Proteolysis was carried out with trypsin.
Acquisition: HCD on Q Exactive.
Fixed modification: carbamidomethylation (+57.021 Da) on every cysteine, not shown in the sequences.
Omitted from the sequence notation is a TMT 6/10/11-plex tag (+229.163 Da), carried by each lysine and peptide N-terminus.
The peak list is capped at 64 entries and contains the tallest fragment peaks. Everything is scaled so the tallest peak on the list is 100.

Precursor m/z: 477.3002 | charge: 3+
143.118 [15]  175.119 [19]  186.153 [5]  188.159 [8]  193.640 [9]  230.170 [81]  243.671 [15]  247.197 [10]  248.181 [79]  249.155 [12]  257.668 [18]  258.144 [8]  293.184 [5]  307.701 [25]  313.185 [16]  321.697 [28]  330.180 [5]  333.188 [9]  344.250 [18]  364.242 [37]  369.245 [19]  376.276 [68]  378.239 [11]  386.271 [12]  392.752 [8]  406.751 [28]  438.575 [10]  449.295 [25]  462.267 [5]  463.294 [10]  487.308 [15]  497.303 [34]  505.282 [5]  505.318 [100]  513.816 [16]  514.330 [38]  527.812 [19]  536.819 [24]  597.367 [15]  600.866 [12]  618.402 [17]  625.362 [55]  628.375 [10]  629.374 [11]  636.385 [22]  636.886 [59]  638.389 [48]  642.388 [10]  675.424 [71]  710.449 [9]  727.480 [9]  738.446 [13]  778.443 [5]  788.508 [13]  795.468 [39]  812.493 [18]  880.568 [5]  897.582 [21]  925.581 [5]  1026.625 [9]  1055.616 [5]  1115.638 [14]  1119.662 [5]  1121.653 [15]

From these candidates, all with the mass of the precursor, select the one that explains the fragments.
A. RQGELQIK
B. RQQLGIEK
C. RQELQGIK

Answer: B
How many b and y ions does each candidate match? 6 for A, 17 for B and 6 for C.

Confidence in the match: confident
Explained peaks: {"376.28": "y(1)", "505.32": "y(2)", "618.40": "y(3)", "675.42": "y(4)", "788.51": "y(5)", "386.27": "b(1)", "193.64": "b(1)(2+)", "514.33": "b(2)", "257.67": "b(2)(2+)", "642.39": "b(3)", "321.70": "b(3)(2+)", "378.24": "b(4)(2+)", "812.49": "b(5)", "406.75": "b(5)(2+)", "925.58": "b(6)", "463.29": "b(6)(2+)", "527.81": "b(7)(2+)", "487.31": "y(2)-18", "513.82": "y(7)-18(2+)", "497.30": "b(2)-17", "249.16": "b(2)-17(2+)", "625.36": "b(3)-17", "313.19": "b(3)-17(2+)", "738.45": "b(4)-17", "795.47": "b(5)-17", "897.58": "a(6)", "230.17": "intact tag"}